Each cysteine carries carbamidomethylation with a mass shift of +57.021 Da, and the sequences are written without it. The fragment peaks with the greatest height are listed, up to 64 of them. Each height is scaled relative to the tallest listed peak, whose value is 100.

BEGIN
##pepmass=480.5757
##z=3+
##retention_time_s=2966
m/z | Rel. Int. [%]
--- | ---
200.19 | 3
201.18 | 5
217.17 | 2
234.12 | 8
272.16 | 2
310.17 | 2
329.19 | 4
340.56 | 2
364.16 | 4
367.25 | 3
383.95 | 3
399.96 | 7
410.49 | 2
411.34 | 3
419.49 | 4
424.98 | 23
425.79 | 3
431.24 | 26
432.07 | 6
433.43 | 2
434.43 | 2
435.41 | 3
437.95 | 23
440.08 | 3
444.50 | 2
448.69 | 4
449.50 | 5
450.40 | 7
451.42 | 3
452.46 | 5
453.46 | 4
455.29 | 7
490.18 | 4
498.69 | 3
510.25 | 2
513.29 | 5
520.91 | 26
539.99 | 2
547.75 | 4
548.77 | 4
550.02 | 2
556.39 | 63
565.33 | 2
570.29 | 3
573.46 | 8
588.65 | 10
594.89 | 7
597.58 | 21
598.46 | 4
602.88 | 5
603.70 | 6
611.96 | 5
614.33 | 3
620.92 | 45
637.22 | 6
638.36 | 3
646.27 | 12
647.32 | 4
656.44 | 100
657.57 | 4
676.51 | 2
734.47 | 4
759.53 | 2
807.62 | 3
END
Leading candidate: GAAEAIE[+14.0157]AVAHGDSK
ID confidence: 45%
Close rivals: GAAEAIEAVAHGD[+14.0157]SK (25%); another sequence or form (30%)
Ion assignments, taking the likeliest candidate: 200.19 -> b3 | 234.12 -> y2 | 329.19 -> b4 | 437.95 -> y13+++ | 513.29 -> b6 | 520.91 -> y10++ | 556.39 -> y11++ | 614.33 -> y6 | 620.92 -> y12++ | 656.44 -> y13++ or b7

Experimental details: For digestion, trypsin was used. Fragment tolerance: 0.5 m/z.